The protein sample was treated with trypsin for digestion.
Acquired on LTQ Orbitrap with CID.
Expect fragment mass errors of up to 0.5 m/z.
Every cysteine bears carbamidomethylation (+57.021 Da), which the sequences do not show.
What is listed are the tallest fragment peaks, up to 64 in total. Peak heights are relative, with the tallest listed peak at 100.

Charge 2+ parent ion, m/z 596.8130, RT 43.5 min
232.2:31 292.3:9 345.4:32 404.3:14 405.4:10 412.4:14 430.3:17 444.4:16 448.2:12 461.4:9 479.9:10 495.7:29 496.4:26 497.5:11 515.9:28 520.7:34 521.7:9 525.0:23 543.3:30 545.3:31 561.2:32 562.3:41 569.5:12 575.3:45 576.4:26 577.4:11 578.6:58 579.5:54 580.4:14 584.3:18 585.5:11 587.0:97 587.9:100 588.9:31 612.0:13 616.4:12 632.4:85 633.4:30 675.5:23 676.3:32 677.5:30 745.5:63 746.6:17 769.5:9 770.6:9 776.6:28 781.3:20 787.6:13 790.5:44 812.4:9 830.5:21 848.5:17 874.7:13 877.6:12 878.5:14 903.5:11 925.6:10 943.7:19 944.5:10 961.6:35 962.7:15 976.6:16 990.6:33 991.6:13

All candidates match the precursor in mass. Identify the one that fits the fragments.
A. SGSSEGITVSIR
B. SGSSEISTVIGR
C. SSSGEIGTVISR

Select B (SGSSEISTVIGR).

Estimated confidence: 99%
Identified fragments:
y(3)+	345.4
y(4)+	444.4
y(5)+	545.3
y(6)+	632.4
y(7)+	745.5
y(8)+	874.7
y(9)+	961.6
y(10)++	525.0
b(5)+	448.2
b(6)+	561.2
b(9)+	848.5
b(5)-H2O+	430.3
b(6)-H2O+	543.3
b(9)-H2O+	830.5
y(2)+ or b(3)+	232.2
p-H2O++	587.9
y(6)+ isotope	633.4
y(7)+ isotope	746.6
y(9)+ isotope	962.7